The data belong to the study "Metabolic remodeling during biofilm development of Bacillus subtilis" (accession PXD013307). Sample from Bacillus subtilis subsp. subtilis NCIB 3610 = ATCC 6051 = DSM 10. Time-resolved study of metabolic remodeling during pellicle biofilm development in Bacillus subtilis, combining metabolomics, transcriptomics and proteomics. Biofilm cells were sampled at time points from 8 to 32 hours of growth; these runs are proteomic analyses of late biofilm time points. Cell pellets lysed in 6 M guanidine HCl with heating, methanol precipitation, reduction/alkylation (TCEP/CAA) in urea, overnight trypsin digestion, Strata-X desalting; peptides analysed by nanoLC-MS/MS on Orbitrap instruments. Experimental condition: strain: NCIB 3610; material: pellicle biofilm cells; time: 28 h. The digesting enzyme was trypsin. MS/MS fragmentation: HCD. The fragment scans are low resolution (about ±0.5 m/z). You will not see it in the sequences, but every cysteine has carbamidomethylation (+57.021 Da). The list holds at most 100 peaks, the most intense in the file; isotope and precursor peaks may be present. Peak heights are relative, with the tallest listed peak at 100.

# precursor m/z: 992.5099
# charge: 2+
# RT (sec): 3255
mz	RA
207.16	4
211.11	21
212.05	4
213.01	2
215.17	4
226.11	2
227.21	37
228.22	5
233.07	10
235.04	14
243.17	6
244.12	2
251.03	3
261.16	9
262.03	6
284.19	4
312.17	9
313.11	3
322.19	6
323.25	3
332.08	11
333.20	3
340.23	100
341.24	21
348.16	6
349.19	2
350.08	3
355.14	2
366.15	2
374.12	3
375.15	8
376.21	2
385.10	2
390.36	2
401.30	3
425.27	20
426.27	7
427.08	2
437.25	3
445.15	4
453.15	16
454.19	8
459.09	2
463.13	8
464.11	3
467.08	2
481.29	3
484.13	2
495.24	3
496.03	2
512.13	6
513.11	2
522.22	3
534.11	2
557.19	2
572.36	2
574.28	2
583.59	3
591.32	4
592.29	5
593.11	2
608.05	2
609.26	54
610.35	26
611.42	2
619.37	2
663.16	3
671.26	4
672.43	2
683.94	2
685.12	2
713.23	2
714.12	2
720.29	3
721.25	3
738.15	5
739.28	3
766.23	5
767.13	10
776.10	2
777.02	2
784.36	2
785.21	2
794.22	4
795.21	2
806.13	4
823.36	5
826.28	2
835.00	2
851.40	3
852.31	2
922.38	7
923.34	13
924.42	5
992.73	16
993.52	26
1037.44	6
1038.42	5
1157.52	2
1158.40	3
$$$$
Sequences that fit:
1. LPELPYAYDALEPHIDK, 0.99
PTMs: none; Chemical formula: C93H138N20O28; Calculated mass: 1982.9989 Da; Share of listed intensity explained: 45%; Cleavages seen: 12 of 16; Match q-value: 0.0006; Source protein: Superoxide dismutase [Mn] (sodA, P54375); Species: Bacillus subtilis; Peptide ends: one end was not made by the enzyme; Order taken from the database: L1-P2, P5-Y6, L11-E12, D16-K17
Peak assignments:
  211.11 b2
  262.03 y2
  312.17 a3
  322.19 b3-H2O
  340.23 b3
  375.15 y3
  376.21 y3 isotope
  425.27 a4
  453.15 b4
  495.24 y4-NH3
  512.13 y4
  513.11 y4 isotope
  522.22 a5
  609.26 y5
  610.35 y5 isotope
  713.23 b6
  720.29 y6-H2O
  784.36 b7
  851.40 y7
  922.38 y8
  1037.44 y9
  1038.42 y9 isotope